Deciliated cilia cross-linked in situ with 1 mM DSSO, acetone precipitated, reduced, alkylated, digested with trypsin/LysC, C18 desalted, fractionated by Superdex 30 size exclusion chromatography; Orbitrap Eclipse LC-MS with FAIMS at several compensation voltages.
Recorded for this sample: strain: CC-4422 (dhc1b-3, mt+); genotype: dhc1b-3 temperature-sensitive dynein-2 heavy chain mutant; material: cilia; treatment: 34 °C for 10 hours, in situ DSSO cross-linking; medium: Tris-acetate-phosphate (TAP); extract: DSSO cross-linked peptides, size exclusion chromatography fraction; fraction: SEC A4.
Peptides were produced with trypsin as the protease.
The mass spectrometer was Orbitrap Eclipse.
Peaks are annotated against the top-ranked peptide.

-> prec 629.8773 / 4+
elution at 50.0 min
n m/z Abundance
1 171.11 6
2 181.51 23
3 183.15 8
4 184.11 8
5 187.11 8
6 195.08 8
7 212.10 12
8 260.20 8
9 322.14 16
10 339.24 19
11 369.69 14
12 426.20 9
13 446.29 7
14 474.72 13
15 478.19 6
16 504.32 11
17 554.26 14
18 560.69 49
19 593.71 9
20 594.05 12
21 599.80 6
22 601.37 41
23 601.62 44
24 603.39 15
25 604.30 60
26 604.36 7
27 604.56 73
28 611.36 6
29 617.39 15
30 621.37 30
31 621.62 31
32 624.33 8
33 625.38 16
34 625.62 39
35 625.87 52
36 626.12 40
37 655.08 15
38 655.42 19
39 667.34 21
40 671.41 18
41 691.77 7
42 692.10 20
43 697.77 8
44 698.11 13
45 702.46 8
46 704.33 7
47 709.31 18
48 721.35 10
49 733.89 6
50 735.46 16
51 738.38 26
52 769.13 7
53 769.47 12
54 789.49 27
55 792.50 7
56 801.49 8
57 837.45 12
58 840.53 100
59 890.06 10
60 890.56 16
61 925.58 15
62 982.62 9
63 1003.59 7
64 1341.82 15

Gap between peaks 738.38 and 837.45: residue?
Here the gap is 99.07, a match for valine (V) with its residue mass of 99.07.

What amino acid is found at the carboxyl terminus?
The residue is lysine (K).

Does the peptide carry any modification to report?
No, none to report.

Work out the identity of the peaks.
171.11 is AV internal | 184.11 is a2 | 187.11 is VS internal | 195.08 is b2-NH3 | 212.10 is b2 | 260.20 is y2 | 339.24 is PLK internal | 426.20 is b4 | 504.32 is y4 | 554.26 is b5 | 560.69 is y15+++ | 593.71 is y16+++ | 594.05 is y16+++ 13C | 601.37 is y22++++ | 601.62 is y22++++ 13C | 603.39 is y5 | 617.39 is y17+++ | 624.33 is PDVQLA internal | 625.38 is prec-H2O++++ | 625.62 is prec-NH3++++ | 625.87 is prec-NH3++++ 13C | 626.12 is prec-NH3++++ 13C2 | 655.08 is y18+++ | 655.42 is y18+++ 13C | 667.34 is b6 | 671.41 is y12++ | 697.77 is y19+++ | 698.11 is y19+++ 13C | 702.46 is y6 | 721.35 is b7-NH3 | 735.46 is y13++ | 738.38 is b7 | 769.13 is y21+++ | 769.47 is y21+++ 13C | 789.49 is y7 | 801.49 is y22+++ | 837.45 is b8 | 840.53 is y15++ | 890.06 is y16++ | 890.56 is y16++ 13C | 925.58 is y17++ | 1003.59 is y9 | 1341.82 is y12

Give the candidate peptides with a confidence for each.
NPDVQLAVPLKPLKDVSVVLMIK - firm